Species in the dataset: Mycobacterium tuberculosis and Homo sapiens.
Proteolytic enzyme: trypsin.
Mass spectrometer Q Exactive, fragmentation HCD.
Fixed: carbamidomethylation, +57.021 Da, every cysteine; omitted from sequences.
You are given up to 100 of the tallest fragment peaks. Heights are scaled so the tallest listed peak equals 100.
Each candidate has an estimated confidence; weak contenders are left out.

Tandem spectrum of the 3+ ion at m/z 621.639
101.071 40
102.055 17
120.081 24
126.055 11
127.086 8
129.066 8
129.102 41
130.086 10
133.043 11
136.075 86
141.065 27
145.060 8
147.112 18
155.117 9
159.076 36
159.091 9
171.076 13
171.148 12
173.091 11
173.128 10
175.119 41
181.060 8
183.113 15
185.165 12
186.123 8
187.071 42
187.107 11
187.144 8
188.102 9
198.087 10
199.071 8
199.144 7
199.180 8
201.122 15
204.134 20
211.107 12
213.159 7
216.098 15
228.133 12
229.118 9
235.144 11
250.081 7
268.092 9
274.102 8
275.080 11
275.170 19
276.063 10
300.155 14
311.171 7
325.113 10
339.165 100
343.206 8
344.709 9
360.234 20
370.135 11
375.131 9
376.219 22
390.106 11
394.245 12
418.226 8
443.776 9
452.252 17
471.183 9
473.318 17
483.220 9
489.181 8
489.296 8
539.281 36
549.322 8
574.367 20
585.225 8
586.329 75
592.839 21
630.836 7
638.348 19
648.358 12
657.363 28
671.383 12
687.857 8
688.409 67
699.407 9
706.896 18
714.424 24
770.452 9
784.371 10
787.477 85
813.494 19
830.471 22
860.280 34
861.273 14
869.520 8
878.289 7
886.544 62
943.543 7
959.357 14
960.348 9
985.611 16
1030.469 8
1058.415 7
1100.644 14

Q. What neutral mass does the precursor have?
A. 1861.895 Da, i.e. (m/z − 1.00728) × 3.

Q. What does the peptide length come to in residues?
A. Peptide length = 17 residues.

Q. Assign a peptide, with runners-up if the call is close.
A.
1. QSSGENCDVVVNTLGKR: 0.99

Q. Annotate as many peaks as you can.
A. y1+ at 175.119; y3+ at 360.234; y4+ at 473.318; y5+ at 574.367; y6+ at 688.409; y6++ at 344.709; y7+ at 787.477; y7++ at 394.245; y8+ at 886.544; y8++ at 443.776; y9+ at 985.611; y10+ at 1100.644; y11++ at 630.836; y12++ at 687.857; b2+ at 216.098; b8+ at 878.289; y3-NH3+ at 343.206; y6-NH3+ at 671.383; y7-NH3+ at 770.452; y8-NH3+ at 869.520; b2-H2O+ at 198.087; b2-NH3+ at 199.071; b5-H2O+ at 471.183; b6-H2O+ at 585.225; b8-H2O+ at 860.280; b8-NH3+ at 861.273; b9-H2O+ at 959.357; b10-H2O+ at 1058.415; a1+ at 101.071; a2+ at 188.102; int. SGE at 274.102; int. CDV at 375.131; int. NCD at 390.106; immonium E at 102.055; immonium C(cam) at 133.043

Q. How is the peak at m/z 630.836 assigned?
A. At m/z 630.836: y11++, corresponding to the last 11 residues (CDVVVNTLGKR), charge 2+.

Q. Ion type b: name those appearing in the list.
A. b2 and b8.